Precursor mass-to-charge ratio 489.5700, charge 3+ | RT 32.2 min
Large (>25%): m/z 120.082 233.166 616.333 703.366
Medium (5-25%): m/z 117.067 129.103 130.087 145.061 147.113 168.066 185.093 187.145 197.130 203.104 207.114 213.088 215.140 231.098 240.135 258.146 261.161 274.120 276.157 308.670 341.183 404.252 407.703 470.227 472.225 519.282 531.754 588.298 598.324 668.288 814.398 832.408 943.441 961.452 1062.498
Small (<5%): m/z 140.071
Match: GSFLTEESPDKEK
Confidence: 90%
Intensity explained: 93%; Order taken from the database: G1-S2
Peak assignments:
mz,ion
147.113,y1
276.157,y2
404.252,y3
519.282,y4
616.333,y5
308.670,y5 2+
703.366,y6
832.408,y7
961.452,y8
1062.498,y9
531.754,y9 2+
588.298,y10 2+
145.061,b2
129.103,y1-H2O
130.087,y1-NH3
258.146,y2-H2O
598.324,y5-H2O
814.398,y7-H2O
407.703,y7-H2O 2+
943.441,y8-H2O
472.225,y8-H2O 2+
274.120,b3-H2O
117.067,a2
185.093,int SP
187.145,int LT-CO
197.130,int LT-H2O
203.104,int TE-CO
213.088,int PD
215.140,int LT
231.098,int TE
233.166,int FL-CO
261.161,int FL
341.183,int PDK
470.227,int PDKE
120.082,immonium F

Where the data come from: Sample origin: Homo sapiens. The technique used to fragment the peptides was HCD.